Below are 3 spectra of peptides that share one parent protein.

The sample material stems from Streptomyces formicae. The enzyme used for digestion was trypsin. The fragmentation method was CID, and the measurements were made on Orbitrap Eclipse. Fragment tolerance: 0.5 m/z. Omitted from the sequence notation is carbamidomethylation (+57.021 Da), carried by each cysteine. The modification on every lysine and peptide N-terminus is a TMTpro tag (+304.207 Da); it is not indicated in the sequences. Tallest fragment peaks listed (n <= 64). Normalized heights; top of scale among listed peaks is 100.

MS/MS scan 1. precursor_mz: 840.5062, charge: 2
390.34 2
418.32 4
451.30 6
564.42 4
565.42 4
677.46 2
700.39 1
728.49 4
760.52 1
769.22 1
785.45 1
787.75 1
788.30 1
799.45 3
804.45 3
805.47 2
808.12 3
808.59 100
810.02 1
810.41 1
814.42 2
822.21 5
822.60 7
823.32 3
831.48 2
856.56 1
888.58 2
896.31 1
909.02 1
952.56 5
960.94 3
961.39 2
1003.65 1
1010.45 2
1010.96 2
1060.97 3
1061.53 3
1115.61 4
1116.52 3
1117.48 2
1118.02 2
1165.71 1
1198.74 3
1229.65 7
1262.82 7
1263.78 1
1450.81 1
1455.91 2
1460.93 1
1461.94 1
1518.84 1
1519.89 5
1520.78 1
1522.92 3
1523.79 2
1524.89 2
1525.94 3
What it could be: {"IFYGAM(+15.99)LLK": "99%"}
Peaks accounted for:
390.34: a1
418.32: b1
451.30: y1
564.42: y2
677.46: y3
700.39: a3
728.49: b3
785.45: b4
831.48: prec-H2O^2
952.56: y6
1115.61: y7
1229.65: b8
1262.82: y8
1263.78: y8 isotope

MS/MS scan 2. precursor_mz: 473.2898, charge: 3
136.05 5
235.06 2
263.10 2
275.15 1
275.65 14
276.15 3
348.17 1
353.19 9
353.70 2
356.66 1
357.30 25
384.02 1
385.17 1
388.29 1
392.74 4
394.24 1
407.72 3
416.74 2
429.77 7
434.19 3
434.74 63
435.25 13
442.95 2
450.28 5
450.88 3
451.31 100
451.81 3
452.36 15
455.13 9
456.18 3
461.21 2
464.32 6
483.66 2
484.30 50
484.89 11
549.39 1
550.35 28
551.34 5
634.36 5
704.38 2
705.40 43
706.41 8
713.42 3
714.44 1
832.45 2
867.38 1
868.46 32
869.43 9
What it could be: {"ESLAYVK": "99%"}
Peaks accounted for:
136.05: Y immonium
275.65: y2^2
353.19: b4^2
357.30: y3^2
392.74: y4^2
434.74: b5^2
451.31: y1
484.30: b6^2
550.35: y2
551.34: y2 isotope
634.36: b3
705.40: b4
706.41: b4 isotope
713.42: y3
714.44: y3 isotope
868.46: b5
869.43: b5 isotope

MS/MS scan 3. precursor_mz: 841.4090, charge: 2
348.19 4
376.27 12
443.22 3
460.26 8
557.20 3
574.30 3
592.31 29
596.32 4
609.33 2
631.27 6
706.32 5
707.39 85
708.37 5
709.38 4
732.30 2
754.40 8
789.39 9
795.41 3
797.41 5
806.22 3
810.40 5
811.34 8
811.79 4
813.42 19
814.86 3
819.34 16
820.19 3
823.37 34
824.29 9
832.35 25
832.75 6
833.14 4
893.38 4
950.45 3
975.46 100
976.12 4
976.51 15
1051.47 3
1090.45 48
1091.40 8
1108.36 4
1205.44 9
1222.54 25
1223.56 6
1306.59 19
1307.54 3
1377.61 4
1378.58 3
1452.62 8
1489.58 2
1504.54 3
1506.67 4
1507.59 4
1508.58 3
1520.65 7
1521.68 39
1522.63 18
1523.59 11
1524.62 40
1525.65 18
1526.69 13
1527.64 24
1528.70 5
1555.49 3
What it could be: {"ATDDWGTGNPTSR": "99%"}
Peaks accounted for:
348.19: a1
376.27: b1
443.22: y4-NH3
460.26: y4
557.20: y5-NH3
592.31: b3
631.27: y6
707.39: b4
708.37: b4 isotope
732.30: y7
789.39: y8
832.35: prec-H2O^2
893.38: b5
950.45: b6
975.46: y9
1051.47: b7
1090.45: y10
1091.40: y10 isotope
1205.44: y11
1222.54: b9
1223.56: b9 isotope
1306.59: y12
1307.54: y12 isotope
1507.59: b12
1508.58: b12 isotope

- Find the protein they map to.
  Bifunctional protein (KY5_1314c, A0A291Q3Z8).

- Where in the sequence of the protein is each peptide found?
  ATDDWGTGNPTSR (248-260), IFYGAMLLK (463-471), ESLAYVK (665-671).

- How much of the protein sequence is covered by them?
  Residue count: 29 covered of 1063 total (3%).